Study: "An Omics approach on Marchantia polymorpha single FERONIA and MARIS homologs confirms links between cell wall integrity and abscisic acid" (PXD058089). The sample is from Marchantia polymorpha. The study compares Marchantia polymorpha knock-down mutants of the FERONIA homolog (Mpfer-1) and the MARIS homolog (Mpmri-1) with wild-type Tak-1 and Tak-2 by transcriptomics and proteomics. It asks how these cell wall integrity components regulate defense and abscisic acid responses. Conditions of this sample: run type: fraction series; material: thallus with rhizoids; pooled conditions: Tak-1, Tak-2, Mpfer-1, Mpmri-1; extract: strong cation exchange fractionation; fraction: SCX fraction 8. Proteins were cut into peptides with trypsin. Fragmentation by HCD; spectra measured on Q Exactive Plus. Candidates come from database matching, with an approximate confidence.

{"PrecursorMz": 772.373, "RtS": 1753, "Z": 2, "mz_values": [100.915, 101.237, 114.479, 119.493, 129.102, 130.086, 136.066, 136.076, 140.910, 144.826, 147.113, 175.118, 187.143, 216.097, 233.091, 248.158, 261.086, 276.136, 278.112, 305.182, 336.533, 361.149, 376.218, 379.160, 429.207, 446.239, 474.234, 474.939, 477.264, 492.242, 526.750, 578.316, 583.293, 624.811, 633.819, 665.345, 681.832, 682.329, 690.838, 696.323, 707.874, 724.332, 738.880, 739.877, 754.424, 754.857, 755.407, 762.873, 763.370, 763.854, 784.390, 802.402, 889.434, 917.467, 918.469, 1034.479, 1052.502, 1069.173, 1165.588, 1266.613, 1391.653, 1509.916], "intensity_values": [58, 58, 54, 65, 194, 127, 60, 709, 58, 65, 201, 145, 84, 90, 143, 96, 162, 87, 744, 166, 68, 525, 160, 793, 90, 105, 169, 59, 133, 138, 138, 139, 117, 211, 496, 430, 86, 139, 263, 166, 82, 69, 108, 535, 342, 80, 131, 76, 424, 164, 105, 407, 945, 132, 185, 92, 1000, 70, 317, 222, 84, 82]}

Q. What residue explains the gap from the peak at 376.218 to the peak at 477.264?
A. Spacing 101.046 -> threonine (T), residue mass 101.048.

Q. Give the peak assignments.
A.
y1-H2O 129.102
y1-NH3 130.086
Y immonium 136.076
y1 147.113
internal NT 216.097
y2 248.158
b2-NH3 261.086
b2 278.112
y3 305.182
b3-H2O 361.149
y4 376.218
b3 379.160
b4-H2O 474.234
y5 477.264
b4 492.242
y10++ 526.750
y6 578.316
y11++ 583.293
y12-H2O++ 624.811
y12++ 633.819
y7 665.345
y13-H2O++ 681.832
y13-NH3++ 682.329
y13++ 690.838
b6-H2O 724.332
precursor-H2O++ 763.370
precursor-NH3++ 763.854
y8-H2O 784.390
y8 802.402
y9 889.434
y10-H2O 1034.479
y10 1052.502
y11 1165.588
y12 1266.613

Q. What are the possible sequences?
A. YNTLYSHSTTAGTK
Confidence: very high

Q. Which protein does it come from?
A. anthranilate synthase (AXG93_3337s1100, A0A176W3N5), residues 579 to 592.

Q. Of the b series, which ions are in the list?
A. b2, b3 and b4.

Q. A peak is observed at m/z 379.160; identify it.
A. The ion b3 accounts for m/z 379.160: the first 3 residues (YNT), charge 1+.